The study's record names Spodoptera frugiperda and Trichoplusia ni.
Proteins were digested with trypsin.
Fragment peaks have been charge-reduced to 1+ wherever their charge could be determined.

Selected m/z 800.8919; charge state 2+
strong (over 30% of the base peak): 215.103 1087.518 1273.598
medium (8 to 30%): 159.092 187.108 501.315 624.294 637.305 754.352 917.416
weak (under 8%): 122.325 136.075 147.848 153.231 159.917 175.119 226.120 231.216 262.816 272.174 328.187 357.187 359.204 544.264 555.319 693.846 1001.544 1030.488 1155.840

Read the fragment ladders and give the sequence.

For precursor m/z 800.8919 and charge 2+: neutral mass 1599.769 Da.

y ladder as read from the C-terminus, with water plus a proton (19.018) as the base:
y1 175.119: +156.101 = R
y2 272.174: +97.055 = P
y3 359.204: +87.030 = S
y? 754.352: +395.148 = residues not identified by this step
y? 917.416: +163.064 = Y
y? 1030.488: +113.072 = L/I
y? 1087.518: +57.030 = G
y? 1273.598: +186.080 = W
From the end of the y ladder to the whole peptide (MH+): 327.18 = residues not identified by this step

For the b series, read from the N-terminus and start from a proton (1.007):
b2 215.103: +214.096 = tentatively D + V, order unknown
b3 328.187: +113.084 = L/I

The steps fix {214.096}LWGLY{395.148}SPR, where a mass stands for residues that they leave open. Any L could be I.

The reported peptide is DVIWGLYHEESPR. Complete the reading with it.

Gap 214.096 -> DV (214.095)
Gap 395.148 -> HEE (395.144)
Peptide mass: 1599.768 Da (calculated).

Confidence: 99%
Annotation:
* 175.119 = y1
* 272.174 = y2
* 359.204 = y3
* 754.352 = y6
* 917.416 = y7
* 1030.488 = y8
* 1087.518 = y9
* 544.264 = y9^2
* 1273.598 = y10
* 637.305 = y10^2
* 693.846 = y11^2
* 215.103 = b2
* 328.187 = b3
* 187.108 = a2
* 136.075 = Imm-Y
* 159.092 = Imm-W